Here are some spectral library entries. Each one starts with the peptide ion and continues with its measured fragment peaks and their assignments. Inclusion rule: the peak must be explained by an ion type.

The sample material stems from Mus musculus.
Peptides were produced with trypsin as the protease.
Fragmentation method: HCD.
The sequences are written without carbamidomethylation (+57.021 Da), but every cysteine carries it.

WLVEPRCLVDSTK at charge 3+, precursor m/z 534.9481
102.0553	15	immonium E
112.0873	4	immonium R-NH3
129.1024	100	y1-H2O
130.0864	63	y1-NH3
147.1128	84	y1
159.0918	94	immonium W
230.1498	13	y2-H2O
248.1605	28	y2
272.1755	62	a2
300.1699	5	b2
335.1917	40	y3
450.2194	11	y4
529.2776	5	prec-NH3+++
529.7687	4	y9-NH3++
538.2814	56	y9++
593.7960	6	y10-H2O++
652.3361	19	y11++
708.8776	18	y12++
709.3797	19	y12++ iso1
720.3483	23	b12-NH3++
741.3701	30	internal PRCLVD
804.3896	11	y7-H2O
822.4030	13	y7
1075.5530	15	y9
Conf.: almost certain, 99%

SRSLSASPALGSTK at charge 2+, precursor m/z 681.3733
129.1024	97	y1-H2O
130.0865	57	y1-NH3
141.1024	4	internal PA-CO
147.1129	73	y1
157.0975	4	internal SP-CO
159.0764	3	internal SA
169.0971	12	internal PA
171.1127	4	internal LG
173.1286	5	internal SL-CO
185.0920	3	internal SP
201.1234	9	internal SL
227.1135	29	b2-NH3
230.1504	18	y2-H2O
240.1343	11	internal LGS-H2O
244.1404	11	b2
248.1605	50	y2
256.1293	6	internal ASP
258.1452	10	internal LGS
282.1809	5	internal PAL
314.1457	10	b3-NH3
317.1824	3	y3-H2O
335.1924	22	y3
339.2032	4	internal PALG
374.2034	12	y4-H2O
384.7039	10	b8-H2O++
392.2134	49	y4
393.7085	18	b8++
420.2247	5	b9-H2O++
426.2354	4	internal PALGS
429.2282	10	b9++
444.2563	3	b4
485.7680	3	b10++
487.2912	4	y5-H2O
505.2974	18	y5
531.2894	4	b5
574.3320	3	a6
576.3398	3	y6
602.3252	15	b6
655.3835	3	y7-H2O
661.3631	15	a7
671.3458	25	b7-H2O
672.3701	18	prec-H2O++
673.3871	28	y7
689.3576	54	b7
760.4196	9	y8
829.4527	42	a9
831.4561	10	y9
857.4472	100	b9
918.4885	4	y10
942.5356	59	a10
970.5295	29	b10
999.5543	15	a11
1027.5531	31	b11
1086.5887	25	a12
1096.5699	10	b12-H2O
1114.5825	17	b12
1187.6315	19	a13
1197.6312	3	b13-H2O
1215.6346	5	b13
Conf.: almost certain, 99%

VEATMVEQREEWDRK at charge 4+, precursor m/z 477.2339
101.0714	9	immonium Q
102.0555	33	immonium E
104.0533	34	immonium M
129.1025	22	y1-H2O
130.0864	11	y1-NH3
145.0973	18	internal AT-CO
147.1129	19	y1
155.0816	14	internal AT-H2O
159.0918	48	immonium W
173.0923	30	internal AT
183.0768	8	internal EA-H2O
201.0871	8	internal EA
201.1236	100	a2
203.1214	15	internal MV-CO
205.1008	19	internal TM-CO
215.0852	3	internal TM-H2O
229.1185	45	b2
231.1164	5	internal MV
233.0957	10	internal TM
284.1242	16	internal EAT-H2O
286.1873	5	y2-NH3
300.1560	4	b3
302.1345	4	internal EAT
303.2138	25	y2
383.1923	3	b4-H2O
401.2046	5	b4
414.2104	3	internal EQR
564.7810	4	y8-H2O++
565.2811	4	y8-H2O++ iso1
573.7864	21	y8++
604.3218	10	y4
629.3021	11	y9-H2O++
638.3074	40	y9++
678.8358	3	y10-H2O++
679.3339	6	y10-NH3++
687.8419	46	y10++
733.3622	4	y5
744.3571	5	y11-H2O++
744.8477	5	b12++
753.3619	25	y11++
803.8837	13	y12++
Conf.: almost certain, 99%

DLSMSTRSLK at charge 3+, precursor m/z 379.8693
104.0533	7	immonium M
112.0873	2	immonium R-NH3
129.1024	36	y1-H2O
130.0864	29	y1-NH3
147.1128	32	y1
201.1235	100	a2
211.1081	2	b2-H2O
229.1184	11	b2
242.1862	3	y2-H2O
260.1967	6	y2
345.1892	3	internal STR
346.2083	7	y6++
411.7285	6	y7++
432.2199	3	internal STRS
455.2447	7	y8++
503.3299	2	y4
587.3533	2	y5-NH3
604.3778	5	y5
673.3982	5	y6-H2O
674.3842	6	y6-NH3
691.4095	45	y6
822.4531	3	y7
Conf.: almost certain, 99%

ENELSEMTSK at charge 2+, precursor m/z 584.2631
102.0555	55	a1
104.0531	9	immonium M
129.1025	100	y1-H2O
130.0865	26	y1-NH3
147.1129	46	y1
226.0824	32	b2-H2O
234.1451	40	y2
244.0919	10	b2
335.1924	35	y3
355.1257	16	b3-H2O
466.2346	10	y4
682.3059	35	y6
795.3894	8	y7
924.4271	8	y8
Conf.: almost certain, 99%